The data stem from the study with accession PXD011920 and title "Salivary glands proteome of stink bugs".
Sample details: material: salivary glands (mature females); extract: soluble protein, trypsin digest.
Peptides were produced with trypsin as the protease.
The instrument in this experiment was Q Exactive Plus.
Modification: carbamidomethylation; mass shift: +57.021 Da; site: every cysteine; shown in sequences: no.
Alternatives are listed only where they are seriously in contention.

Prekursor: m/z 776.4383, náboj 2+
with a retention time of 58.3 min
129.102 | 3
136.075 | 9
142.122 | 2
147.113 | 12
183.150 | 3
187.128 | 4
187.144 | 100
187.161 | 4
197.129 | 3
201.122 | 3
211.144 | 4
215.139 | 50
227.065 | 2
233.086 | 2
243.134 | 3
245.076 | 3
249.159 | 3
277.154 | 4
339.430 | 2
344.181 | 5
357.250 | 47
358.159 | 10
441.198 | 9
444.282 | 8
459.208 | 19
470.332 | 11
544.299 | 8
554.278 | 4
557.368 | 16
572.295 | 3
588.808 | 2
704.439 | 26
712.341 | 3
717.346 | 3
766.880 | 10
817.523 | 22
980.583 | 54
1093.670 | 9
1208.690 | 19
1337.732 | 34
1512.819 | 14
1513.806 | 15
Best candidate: TLEDIYLFSLPIK [confident]
Elemental formula: C75H118N14O21 | Monoisotopic mass: 1550.8596 Da | Precursor mass error: +1.6 ppm | Share of listed intensity explained: 88% | Cleavages seen: 10 of 12 | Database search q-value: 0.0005
Interpreted peaks:
- y(1)-H2O, 129.102
- immonium Y, 136.075
- y(1), 147.113
- int LP-CO, 183.150
- a(2), 187.144
- b(2)-H2O, 197.129
- int SL, 201.122
- int LP, 211.144
- b(2), 215.139
- int ED-H2O, 227.065
- int LE, 243.134
- int ED, 245.076
- int IY-CO, 249.159
- int IY, 277.154
- b(3), 344.181
- y(3), 357.250
- int LED, 358.159
- b(4)-H2O, 441.198
- b(4), 459.208
- y(4), 470.332
- a(5), 544.299
- b(5)-H2O, 554.278
- y(5), 557.368
- b(5), 572.295
- y(6), 704.439
- b(6)-H2O, 717.346
- y(7), 817.523
- y(8), 980.583
- y(9), 1093.670
- y(10), 1208.690
- y(11), 1337.732